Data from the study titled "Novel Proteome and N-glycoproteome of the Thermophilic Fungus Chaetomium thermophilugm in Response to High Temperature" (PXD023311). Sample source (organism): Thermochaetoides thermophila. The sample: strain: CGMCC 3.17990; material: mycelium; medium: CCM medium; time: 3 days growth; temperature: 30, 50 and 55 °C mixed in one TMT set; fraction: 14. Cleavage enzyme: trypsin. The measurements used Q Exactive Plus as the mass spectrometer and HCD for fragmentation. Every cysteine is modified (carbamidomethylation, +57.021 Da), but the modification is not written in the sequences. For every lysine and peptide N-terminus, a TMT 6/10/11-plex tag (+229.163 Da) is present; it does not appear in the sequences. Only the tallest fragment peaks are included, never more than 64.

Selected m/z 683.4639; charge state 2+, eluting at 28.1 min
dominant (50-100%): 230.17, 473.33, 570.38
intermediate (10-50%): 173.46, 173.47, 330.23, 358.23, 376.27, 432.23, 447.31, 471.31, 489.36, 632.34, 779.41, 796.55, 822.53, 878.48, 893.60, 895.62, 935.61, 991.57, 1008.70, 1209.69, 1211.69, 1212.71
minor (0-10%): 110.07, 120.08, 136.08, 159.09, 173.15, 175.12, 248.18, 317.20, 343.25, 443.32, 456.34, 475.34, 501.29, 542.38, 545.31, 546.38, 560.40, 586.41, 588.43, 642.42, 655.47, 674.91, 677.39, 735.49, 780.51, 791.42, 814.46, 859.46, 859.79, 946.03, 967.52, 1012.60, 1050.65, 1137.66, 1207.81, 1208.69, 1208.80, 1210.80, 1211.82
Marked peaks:
* 376.27 = y1+ +K
* 473.33 = y2+ +P
* 586.41 = y3+ +L
* 796.55 = y5+ +LP
* 895.62 = y6+ +V
* 1008.70 = y7+ +L
* 358.23 = b1+ +Q
* 471.31 = b2+ +L
* 570.38 = b3+ +V
* 780.51 = b5+ +LP
* 893.60 = b6+ +L
* 330.23 = a1+
* 443.32 = a2+
* 542.38 = a3+
* 230.17 = cleaved tag
Possible peptides: {"QLVLPLPK": "95%"}
PTMs: only the fixed ones; Mass error: -2.1 ppm; Explained intensity: 51%; Protein match: Putative ubiquitin fusion degradation protein (CTHT_0001560, G0RZ35); Taxon: Chaetomium thermophilum; Precursor neutral mass: 1364.913 Da